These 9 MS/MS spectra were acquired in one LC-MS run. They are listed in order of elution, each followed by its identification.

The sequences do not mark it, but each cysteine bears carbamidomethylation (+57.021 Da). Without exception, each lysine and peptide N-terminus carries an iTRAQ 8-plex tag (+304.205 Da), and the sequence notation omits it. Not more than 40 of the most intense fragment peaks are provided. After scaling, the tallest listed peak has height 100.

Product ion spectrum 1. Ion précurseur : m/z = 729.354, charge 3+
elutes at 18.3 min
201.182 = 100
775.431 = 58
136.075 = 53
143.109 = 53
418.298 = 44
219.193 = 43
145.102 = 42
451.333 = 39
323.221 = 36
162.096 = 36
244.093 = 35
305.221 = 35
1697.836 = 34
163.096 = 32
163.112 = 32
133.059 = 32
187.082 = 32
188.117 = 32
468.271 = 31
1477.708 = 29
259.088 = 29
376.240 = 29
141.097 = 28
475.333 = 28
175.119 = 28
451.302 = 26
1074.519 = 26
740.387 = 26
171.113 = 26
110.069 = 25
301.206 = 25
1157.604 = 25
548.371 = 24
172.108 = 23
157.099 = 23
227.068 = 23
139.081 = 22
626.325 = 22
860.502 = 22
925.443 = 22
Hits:
1. IGGDQLPGDHSNMAIDQN [90%]
Mods: only the fixed ones | Molecular formula: C83[13C]7H144N27[15N]O33S
Peak labels:
775.431: b5
418.298: b1
244.093: y2-NH3
1697.836: b14
133.059: y1
1477.708: b12-H2O
110.069: H immonium
1157.604: b9

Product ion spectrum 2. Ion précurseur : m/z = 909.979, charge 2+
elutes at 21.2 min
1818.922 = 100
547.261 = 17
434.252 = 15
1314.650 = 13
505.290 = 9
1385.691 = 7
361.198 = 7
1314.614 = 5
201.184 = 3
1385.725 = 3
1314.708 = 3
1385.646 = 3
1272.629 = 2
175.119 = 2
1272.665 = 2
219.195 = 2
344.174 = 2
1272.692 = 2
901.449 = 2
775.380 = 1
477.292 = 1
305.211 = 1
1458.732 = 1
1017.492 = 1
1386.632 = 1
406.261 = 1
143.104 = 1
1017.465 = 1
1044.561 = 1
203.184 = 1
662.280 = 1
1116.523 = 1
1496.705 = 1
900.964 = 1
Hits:
1. EAPTVNQIDGEWR [99%]
Mods: only the fixed ones | Molecular formula: C72[13C]7H123N22[15N]O26
Peak labels:
1818.922: precursor
547.261: y4
434.252: b1
1314.650: y11
505.290: b2
1385.691: y12
361.198: y2
175.119: y1
1272.665: b9
344.174: y2-NH3
901.449: precursor-NH3++
775.380: y6
477.292: a2
305.211: cleaved tag
1458.732: b11
406.261: a1
1017.465: y8
1044.561: b7
662.280: y5
1116.523: y9
900.964: precursor-H2O++

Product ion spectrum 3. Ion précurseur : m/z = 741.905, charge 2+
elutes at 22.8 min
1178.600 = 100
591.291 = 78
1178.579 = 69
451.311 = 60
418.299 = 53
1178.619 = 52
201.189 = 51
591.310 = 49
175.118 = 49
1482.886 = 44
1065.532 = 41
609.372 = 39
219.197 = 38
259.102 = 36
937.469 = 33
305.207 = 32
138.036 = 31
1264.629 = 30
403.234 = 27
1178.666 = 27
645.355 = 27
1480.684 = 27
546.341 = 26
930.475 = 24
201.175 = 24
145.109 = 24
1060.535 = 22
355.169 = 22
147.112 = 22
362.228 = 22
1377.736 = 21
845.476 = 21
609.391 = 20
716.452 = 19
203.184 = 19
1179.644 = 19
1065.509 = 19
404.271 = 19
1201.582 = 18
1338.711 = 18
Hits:
1. LQYELEVER [99%]
Mods: only the fixed ones | Molecular formula: C59[13C]7H107N16[15N]O21
Peak labels:
418.299: b1
175.118: y1
1065.532: y8
937.469: y7
403.234: y3
645.355: y5
1179.644: b7

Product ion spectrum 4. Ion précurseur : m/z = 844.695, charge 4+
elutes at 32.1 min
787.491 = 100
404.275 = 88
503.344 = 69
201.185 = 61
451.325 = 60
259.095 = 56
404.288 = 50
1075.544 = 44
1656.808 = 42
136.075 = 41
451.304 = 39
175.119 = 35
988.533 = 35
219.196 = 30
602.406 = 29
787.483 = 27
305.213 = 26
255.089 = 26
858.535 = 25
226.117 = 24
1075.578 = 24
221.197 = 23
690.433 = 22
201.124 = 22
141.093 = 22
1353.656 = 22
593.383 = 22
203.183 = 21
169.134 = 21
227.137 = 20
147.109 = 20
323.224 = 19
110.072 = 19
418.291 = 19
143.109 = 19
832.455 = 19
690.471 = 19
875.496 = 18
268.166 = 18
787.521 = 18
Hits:
1. VVVDDNEYDIGDLSEEPQPVAPPAAK [90%]
Mods: only the fixed ones | Molecular formula: C135[13C]14H235N35[15N]2O51
Peak labels:
787.491: y5
404.275: b1
503.344: b2
451.325: y1
1075.544: b7
136.075: Y immonium
602.406: b3
858.535: y6
690.433: y4
1353.656: b9
593.383: y3
832.455: b5

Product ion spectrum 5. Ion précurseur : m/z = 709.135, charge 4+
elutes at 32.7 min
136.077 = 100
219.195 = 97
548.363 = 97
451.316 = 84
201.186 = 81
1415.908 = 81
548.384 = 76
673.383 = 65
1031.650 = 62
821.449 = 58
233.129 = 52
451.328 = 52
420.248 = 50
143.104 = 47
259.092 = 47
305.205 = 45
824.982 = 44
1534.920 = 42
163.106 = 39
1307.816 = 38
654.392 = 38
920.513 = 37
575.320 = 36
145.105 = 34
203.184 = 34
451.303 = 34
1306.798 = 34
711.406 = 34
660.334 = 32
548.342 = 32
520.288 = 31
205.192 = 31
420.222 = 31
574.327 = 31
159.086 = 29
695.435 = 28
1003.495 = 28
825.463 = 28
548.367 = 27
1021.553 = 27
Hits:
1. KFFIYVQNYEETDPK [90%]
Mods: only the fixed ones | Molecular formula: C112[13C]21H201N28[15N]3O36
Peak labels:
136.077: Y immonium
451.316: y1
1031.650: b3
824.982: b8++
1534.920: b7
654.392: b5++
548.367: y2

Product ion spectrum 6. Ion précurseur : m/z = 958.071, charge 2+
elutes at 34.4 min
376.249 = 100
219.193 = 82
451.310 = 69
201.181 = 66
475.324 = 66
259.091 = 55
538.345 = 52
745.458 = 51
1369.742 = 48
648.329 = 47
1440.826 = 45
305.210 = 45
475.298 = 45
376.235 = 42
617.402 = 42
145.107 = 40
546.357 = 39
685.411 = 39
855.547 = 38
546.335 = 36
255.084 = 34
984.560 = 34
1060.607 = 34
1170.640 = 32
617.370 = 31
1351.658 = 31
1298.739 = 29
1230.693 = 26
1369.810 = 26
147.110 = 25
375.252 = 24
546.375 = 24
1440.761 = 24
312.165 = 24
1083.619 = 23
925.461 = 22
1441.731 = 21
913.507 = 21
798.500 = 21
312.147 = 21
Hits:
1. AVAAGASVEGLFSK [99%]
Mods: only the fixed ones | Molecular formula: C72[13C]14H143N21[15N]2O25
Peak labels:
376.249: b1
451.310: y1
475.324: b2
538.345: y2
745.458: b6
1369.742: y11
1440.826: y12
305.210: cleaved tag
617.402: b4
546.357: b3
685.411: y3
984.560: y6
1060.607: b9
1298.739: y10
1230.693: b11
1083.619: y7
798.500: y4

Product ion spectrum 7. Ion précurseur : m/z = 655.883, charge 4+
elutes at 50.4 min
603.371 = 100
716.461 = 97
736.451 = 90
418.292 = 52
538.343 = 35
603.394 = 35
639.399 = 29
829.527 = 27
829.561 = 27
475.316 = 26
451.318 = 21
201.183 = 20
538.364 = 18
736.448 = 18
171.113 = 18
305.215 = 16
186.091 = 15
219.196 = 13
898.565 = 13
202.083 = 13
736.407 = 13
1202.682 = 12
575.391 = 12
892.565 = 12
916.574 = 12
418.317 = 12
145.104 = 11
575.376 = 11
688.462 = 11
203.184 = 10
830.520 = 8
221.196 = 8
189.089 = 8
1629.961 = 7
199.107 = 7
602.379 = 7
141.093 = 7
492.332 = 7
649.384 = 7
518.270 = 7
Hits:
1. LGQLLSTGQLSNIVGVPTSK [99%]
Mods: only the fixed ones | Molecular formula: C102[13C]14H202N30[15N]2O35
Peak labels:
603.371: b3
716.461: b4
736.451: y4
418.292: b1
538.343: y2
639.399: y3
829.561: b5
475.316: b2
451.318: y1
171.113: int(PT-CO)
305.215: cleaved tag
898.565: b6-H2O
202.083: int(SN)
1202.682: b9
916.574: b6
575.376: a3
688.462: a4
189.089: int(ST)
1629.961: b13
199.107: int(PT)

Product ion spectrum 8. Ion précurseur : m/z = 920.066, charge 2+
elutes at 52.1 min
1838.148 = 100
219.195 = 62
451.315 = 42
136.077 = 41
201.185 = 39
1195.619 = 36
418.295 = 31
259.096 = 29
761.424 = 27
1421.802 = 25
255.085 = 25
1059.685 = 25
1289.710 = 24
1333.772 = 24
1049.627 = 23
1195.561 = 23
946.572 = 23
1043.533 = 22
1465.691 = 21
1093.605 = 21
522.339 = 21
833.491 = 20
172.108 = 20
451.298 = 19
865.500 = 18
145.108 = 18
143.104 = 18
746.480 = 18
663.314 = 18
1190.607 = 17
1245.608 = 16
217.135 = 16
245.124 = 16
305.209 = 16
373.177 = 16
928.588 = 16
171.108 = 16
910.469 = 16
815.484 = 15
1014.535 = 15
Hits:
1. LSGALSLIEEAK [99%]
Mods: only the fixed ones | Molecular formula: C68[13C]14H143N19[15N]2O25
Peak labels:
451.315: y1
418.295: b1
1421.802: y11
1059.685: b8
946.572: b7
833.491: b6
746.480: b5
305.209: cleaved tag
928.588: b7-H2O
815.484: b6-H2O

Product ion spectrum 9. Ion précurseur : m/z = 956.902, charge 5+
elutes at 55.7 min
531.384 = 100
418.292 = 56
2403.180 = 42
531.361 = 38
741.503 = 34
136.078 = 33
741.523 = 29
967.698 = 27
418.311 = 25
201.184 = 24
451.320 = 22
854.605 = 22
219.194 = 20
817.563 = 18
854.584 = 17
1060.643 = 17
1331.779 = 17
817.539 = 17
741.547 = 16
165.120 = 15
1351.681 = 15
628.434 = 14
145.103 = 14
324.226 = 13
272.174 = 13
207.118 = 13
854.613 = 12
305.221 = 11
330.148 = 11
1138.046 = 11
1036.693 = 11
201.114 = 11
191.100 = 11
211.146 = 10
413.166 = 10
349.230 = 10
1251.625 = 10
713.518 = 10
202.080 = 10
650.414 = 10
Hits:
1. LIPILLSNMAYADDDESLVEAEEEGSQPDRDQDLKPR [90%]
Mods: only the fixed ones | Molecular formula: C191[13C]14H331N53[15N]2O73S
Peak labels:
531.384: b2
418.292: b1
2403.180: y18
136.078: Y immonium
741.523: b4
967.698: b6
854.605: b5
817.563: y4
1060.643: y6
1331.779: y8
1351.681: y21++
628.434: b3
272.174: y2
1036.693: b7-H2O
211.146: int(IP)
1251.625: y19++

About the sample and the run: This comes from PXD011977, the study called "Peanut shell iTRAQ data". The biological material was derived from Arachis hypogaea. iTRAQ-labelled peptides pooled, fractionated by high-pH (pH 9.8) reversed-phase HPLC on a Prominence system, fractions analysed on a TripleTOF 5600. Protease used: trypsin. Run on TripleTOF 5600.